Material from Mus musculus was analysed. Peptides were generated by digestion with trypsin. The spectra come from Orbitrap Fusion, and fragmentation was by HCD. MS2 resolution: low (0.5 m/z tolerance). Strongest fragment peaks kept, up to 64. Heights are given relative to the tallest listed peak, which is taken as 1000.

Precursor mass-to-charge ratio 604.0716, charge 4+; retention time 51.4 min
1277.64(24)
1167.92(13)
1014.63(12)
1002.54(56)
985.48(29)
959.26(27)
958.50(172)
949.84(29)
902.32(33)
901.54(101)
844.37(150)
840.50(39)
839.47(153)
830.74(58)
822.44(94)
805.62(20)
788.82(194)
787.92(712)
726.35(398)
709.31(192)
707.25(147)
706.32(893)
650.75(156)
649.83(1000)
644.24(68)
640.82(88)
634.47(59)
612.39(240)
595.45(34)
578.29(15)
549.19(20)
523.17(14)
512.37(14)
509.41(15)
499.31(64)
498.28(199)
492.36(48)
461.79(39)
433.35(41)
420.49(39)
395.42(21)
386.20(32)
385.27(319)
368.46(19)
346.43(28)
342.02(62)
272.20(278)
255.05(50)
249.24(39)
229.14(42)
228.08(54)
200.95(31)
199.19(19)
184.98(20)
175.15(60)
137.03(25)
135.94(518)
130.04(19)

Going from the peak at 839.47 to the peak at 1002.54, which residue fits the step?
A residue mass of 163.06, that of tyrosine (Y), matches the observed gap of 163.07.

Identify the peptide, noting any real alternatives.
RESRDHTTLSDIYLNNIIPR (0.99)

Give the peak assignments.
mz,ion
175.15,y1
272.20,y2
385.27,y3
498.28,y4
612.39,y5
726.35,y6
839.47,y7
420.49,y7++
1002.54,y8
644.24,b5
492.36,b8++
649.83,b11++
706.32,b12++
787.92,b13++
844.37,b14++
901.54,b15++
958.50,b16++
255.05,y2-NH3
822.44,y7-NH3
985.48,y8-NH3
640.82,b11-H2O++
135.94,Y immonium
386.20,y3 isotope
499.31,y4 isotope
840.50,y7 isotope

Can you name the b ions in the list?
b5, b8, b11, b12, b13, b14, b15 and b16.

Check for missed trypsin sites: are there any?
The enzyme failed to cut after R1 and R4, giving a count of 2.

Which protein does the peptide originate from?
SLIT-ROBO Rho GTPase-activating protein 2 (Srgap2, Q91Z67), residues 108 to 127.

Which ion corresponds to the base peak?
m/z 649.83 corresponds to b11++, i.e. the first 11 residues (RESRDHTTLSD), charge 2+.